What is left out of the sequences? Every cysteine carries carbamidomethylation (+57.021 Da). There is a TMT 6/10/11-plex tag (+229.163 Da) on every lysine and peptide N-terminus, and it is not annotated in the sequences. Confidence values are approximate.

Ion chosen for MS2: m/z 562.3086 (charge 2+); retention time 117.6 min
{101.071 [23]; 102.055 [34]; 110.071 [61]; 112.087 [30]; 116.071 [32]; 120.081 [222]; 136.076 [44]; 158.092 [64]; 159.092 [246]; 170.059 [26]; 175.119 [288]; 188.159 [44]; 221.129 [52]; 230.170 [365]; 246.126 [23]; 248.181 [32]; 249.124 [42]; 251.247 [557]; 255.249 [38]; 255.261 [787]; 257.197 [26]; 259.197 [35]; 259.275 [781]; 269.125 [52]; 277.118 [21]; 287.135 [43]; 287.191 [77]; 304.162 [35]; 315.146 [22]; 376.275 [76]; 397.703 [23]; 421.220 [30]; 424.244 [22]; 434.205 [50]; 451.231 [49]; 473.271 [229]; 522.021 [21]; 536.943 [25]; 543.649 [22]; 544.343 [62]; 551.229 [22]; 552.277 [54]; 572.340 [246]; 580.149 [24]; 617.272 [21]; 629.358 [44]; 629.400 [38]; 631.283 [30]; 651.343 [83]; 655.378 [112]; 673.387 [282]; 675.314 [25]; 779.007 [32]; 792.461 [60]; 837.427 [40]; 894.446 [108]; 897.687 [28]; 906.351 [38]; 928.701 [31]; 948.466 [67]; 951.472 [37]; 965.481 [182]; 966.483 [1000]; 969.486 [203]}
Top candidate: GWVTFER 0.99
Modifications: only the fixed ones | Theoretical neutral mass: 1122.6025 Da | Cleavages seen: 6 of 6 | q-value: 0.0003 | Protein: Serrate RNA effector molecule homolog (MGAL_10B021945, A0A8B6DIC8) | Location: 476-482 | Taxon: Mytilus galloprovincialis
Peak labels:
- 102.055: immonium E
- 112.087: immonium R-NH3
- 120.081: immonium F
- 158.092: y(1)-NH3
- 159.092: immonium W
- 175.119: y(1)
- 230.170: cleaved tag
- 259.197: a(1)
- 287.135: y(2)-NH3
- 287.191: b(1)
- 304.162: y(2)
- 434.205: y(3)-NH3
- 451.231: y(3)
- 473.271: b(2)
- 544.343: a(3)
- 552.277: y(4)
- 572.340: b(3)
- 651.343: y(5)
- 655.378: b(4)-H2O
- 673.387: b(4)
- 837.427: y(6)

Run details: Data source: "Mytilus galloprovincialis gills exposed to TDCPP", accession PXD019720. Species: Mytilus galloprovincialis. The sample: run type: fraction series; material: gills; mixed conditions: control, solvent control (acetone) and TDCPP 10 µg/L at 7 and 28 days; extract: high pH reversed-phase peptide fraction; fraction: fraction 6. Proteins were digested with trypsin. Analysis was carried out on LTQ Orbitrap Elite.